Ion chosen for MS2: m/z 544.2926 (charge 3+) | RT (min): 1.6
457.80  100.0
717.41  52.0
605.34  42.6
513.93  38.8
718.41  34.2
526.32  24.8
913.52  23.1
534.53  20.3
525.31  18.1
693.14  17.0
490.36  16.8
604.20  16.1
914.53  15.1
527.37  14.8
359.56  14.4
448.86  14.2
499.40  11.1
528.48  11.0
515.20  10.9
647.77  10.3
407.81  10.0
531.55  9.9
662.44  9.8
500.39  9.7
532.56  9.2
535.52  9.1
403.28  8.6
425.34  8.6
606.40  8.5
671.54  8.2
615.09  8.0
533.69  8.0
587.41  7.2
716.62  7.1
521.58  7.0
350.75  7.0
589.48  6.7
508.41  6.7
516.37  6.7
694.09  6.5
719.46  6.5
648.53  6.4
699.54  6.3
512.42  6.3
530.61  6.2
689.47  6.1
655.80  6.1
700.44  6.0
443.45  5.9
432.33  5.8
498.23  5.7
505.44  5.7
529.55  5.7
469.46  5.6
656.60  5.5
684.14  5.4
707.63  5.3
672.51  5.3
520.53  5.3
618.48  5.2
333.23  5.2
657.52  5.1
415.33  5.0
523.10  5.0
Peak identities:
403.28,y3 +LDR
490.36,y4 +S
605.34,y5 +D
718.41,y6 +I
693.14,y12++
604.20,b5
717.41,b6 +L
407.81,b7++ +P
913.52,b8 +V
513.93,b9++ +I
615.09,b11++ +DS
671.54,b12++ +L
662.44,b12-H2O++
606.40,y5 13C
719.46,y6 13C
Candidate sequences:
1) FVN[Deamidated]ELLPVIDSLDR (fairly high)
Modifications: deamidation on N3; Theoretical neutral mass: 1629.8614 Da; Backbone bonds with an ion: 9 of 13; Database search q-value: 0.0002; Precursor neutral mass: 1629.856 Da; Order taken from the database: F1-V2, N3-L5, D13-R14

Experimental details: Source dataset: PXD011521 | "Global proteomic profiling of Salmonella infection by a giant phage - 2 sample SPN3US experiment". Cells pelleted and boiled in SDS buffer; SDS-PAGE with six gel slices per lane; TCEP reduction, iodoacetamide alkylation, trypsin digestion; label-free HPLC-ESI-MS/MS on an LTQ Orbitrap Velos Pro. Proteolysis: trypsin. Mass spectrometer used: LTQ Orbitrap Velos. Fragment masses are of low resolution, good to about 0.5 m/z.